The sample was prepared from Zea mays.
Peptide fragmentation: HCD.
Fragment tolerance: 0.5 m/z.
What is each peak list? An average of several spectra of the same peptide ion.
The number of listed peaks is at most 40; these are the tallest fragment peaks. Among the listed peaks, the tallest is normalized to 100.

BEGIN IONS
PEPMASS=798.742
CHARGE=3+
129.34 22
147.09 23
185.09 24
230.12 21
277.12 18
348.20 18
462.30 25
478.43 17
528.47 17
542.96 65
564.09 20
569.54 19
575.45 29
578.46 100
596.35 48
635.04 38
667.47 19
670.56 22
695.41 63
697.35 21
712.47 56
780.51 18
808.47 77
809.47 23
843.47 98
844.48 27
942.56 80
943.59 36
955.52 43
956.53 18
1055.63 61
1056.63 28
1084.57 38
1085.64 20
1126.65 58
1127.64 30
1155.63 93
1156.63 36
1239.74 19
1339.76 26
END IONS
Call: NN(deam)ASHAVLFEALALVMHLDAEK
Reliability: 55%
Competing matches: N(deam)NASHAVLFEALALVMHLDAEK [45%]
These differ only in where the modification sits.
Assigned peaks under the best match: 147.09 [y_1 +K] | 462.30 [y_4 +DAE] | 575.45 [y_5 +L] | 712.47 [y_6 +H] | 843.47 [y_7 +M] | 942.56 [y_8 +V] | 1055.63 [y_9 +L] | 528.47 [y_9 2+] | 1126.65 [y_10 +A] | 564.09 [y_10 2+] | 1239.74 [y_11 +L] | 230.12 [b_2 +NN(deam)] | 596.35 [b_6] | 695.41 [b_7 +V] | 348.20 [b_7 2+] | 808.47 [b_8 +L] | 955.52 [b_9 +F] | 478.43 [b_9 2+] | 1084.57 [b_10 +E] | 542.96 [b_10 2+] | 1155.63 [b_11 +A] | 578.46 [b_11 2+] | 635.04 [b_12 2+ +L] | 1339.76 [b_13 +A] | 670.56 [b_13 2+] | 569.54 [b_11-H2O 2+] | 667.47 [a_7] | 780.51 [a_8] | 809.47 [b_8 isotope] | 844.48 [y_7 isotope] | 943.59 [y_8 isotope] | 956.53 [b_9 isotope] | 1085.64 [b_10 isotope] | 1127.64 [y_10 isotope] | 1156.63 [b_11 isotope]